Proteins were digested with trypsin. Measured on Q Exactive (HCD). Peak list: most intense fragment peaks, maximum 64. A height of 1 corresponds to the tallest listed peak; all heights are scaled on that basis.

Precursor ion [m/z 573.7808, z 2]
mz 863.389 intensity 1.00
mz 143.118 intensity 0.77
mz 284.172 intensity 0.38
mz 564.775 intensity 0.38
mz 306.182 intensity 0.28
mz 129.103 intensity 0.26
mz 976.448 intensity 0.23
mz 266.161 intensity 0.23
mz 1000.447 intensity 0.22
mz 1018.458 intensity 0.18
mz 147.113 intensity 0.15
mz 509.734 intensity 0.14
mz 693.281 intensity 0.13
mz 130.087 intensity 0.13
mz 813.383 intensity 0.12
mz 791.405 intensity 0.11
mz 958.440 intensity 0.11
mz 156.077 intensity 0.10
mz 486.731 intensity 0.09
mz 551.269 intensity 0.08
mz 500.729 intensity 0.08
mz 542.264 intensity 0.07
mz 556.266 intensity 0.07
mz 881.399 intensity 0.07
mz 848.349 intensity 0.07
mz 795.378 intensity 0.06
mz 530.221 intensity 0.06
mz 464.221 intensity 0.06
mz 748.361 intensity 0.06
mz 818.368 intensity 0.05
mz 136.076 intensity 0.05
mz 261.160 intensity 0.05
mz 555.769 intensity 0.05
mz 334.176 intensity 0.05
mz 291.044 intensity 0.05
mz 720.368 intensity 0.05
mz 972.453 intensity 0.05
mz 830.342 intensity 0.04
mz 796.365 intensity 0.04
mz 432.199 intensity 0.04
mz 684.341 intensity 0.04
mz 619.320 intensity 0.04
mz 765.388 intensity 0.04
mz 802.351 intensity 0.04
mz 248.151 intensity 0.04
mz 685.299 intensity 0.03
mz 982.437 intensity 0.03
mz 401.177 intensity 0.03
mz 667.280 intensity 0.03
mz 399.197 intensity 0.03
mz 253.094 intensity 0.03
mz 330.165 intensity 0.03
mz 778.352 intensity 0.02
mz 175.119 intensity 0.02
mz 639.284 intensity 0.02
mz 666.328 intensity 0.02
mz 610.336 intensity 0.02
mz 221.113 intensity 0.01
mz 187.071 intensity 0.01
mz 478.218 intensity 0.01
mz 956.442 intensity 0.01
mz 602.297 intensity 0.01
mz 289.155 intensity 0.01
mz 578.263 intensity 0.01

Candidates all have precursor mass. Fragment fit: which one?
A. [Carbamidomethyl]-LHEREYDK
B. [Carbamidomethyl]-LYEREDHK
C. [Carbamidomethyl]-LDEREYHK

Option B. Count the b and y ions that match: 4 for A, 13 for B and 7 for C.

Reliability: 85%
Peak labels:
- y1, 147.11
- y2, 284.17
- y3, 399.20
- y5, 684.34
- y6, 813.38
- y7, 976.45
- b2, 334.18
- b4, 619.32
- b5, 748.36
- b6, 863.39
- b6++, 432.20
- b7, 1000.45
- b7++, 500.73
- y1-H2O, 129.10
- y1-NH3, 130.09
- y2-H2O, 266.16
- y5-H2O, 666.33
- y6-H2O, 795.38
- y6-NH3, 796.37
- y7-H2O, 958.44
- b4-NH3, 602.30
- b7-H2O, 982.44
- a1, 143.12
- a2, 306.18
- a5, 720.37
- a7, 972.45
- precursor-H2O++, 564.78
- int. DH, 253.09
- int. RED, 401.18
- int. ERED, 530.22
- imm(Y), 136.08